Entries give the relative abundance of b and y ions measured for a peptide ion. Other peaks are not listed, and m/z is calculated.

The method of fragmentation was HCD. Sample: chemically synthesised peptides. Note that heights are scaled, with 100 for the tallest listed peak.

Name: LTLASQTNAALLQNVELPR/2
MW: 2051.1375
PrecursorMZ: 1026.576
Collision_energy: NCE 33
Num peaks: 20
175.119 76 y1
215.139 46 b2
272.172 91 y2
328.223 14 b3
385.256 48 y3
514.298 28 y4
613.367 17 y5
614.351 13 b6
727.410 46 y6
855.468 65 y7
968.552 93 y8
971.516 10 b10
1081.636 100 y9
1152.674 98 y10
1223.711 54 y11
1337.754 91 y12
1438.801 98 y13
1439.785 54 b14
1566.860 25 y14
1653.892 41 y15

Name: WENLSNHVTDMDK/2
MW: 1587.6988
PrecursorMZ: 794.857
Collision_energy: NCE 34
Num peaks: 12
147.113 96 y1
262.140 54 y2
316.129 66 b2
393.180 69 y3
430.172 65 b3
609.255 68 y5
708.323 38 y6
845.382 44 y7
881.390 41 b7
959.425 32 y8
1046.457 100 y9
1273.584 36 y11

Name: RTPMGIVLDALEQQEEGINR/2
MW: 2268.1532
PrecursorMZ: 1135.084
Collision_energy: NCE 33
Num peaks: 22
175.119 54 y1
258.156 6 b2
459.267 35 y4
486.249 6 b4
527.789 7 b10++
588.310 28 y5
755.423 10 b7
868.507 5 b8
973.470 16 y8
983.534 100 b9
1054.571 6 b10
1102.512 8 y9
1167.655 9 b11
1286.634 75 y11
1296.698 16 b12
1401.661 12 y12
1424.757 11 b13
1514.745 7 y13
1613.813 7 y14
1681.858 10 b15
1783.918 8 y16
1810.900 7 b16

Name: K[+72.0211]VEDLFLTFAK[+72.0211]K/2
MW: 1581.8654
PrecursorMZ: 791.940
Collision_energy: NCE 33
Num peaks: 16
147.113 28 y1
300.192 64 b2
347.229 68 y2
418.266 53 y3
429.234 35 b3
544.261 35 b4
565.334 46 y4
657.345 8 b5
666.382 59 y5
779.466 44 y6
804.414 7 b6
926.535 51 y7
1039.619 27 y8
1154.646 31 y9
1283.688 100 y10
1382.757 18 y11

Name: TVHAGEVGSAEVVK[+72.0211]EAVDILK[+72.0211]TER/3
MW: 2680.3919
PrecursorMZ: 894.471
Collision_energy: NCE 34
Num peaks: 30
175.119 45 y1
201.123 10 b2
304.162 8 y2
338.182 100 b3
405.209 17 y3
409.219 9 b4
416.250 2 y6++
466.241 3 b5
519.746 7 b11++
569.280 4 b12++
595.283 11 b6
605.325 25 y4
694.352 13 b7
718.409 22 y5
751.373 6 b8
783.394 2 b15++
831.493 29 y6
838.405 6 b9
909.442 9 b10
946.520 46 y7
1038.485 40 b11
1045.589 34 y8
1116.626 31 y9
1137.553 27 b12
1189.626 6 b22++
1236.622 26 b13
1245.668 30 y10
1436.738 3 b14
1445.785 16 y11
1544.853 6 y12

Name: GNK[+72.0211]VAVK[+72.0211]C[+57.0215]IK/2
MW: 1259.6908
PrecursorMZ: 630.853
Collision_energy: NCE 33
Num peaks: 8
147.113 20 y1
172.072 10 b2
260.197 5 y2
372.188 100 b3
471.256 6 b4
542.293 4 b5
557.800 1 b9++
641.362 2 b6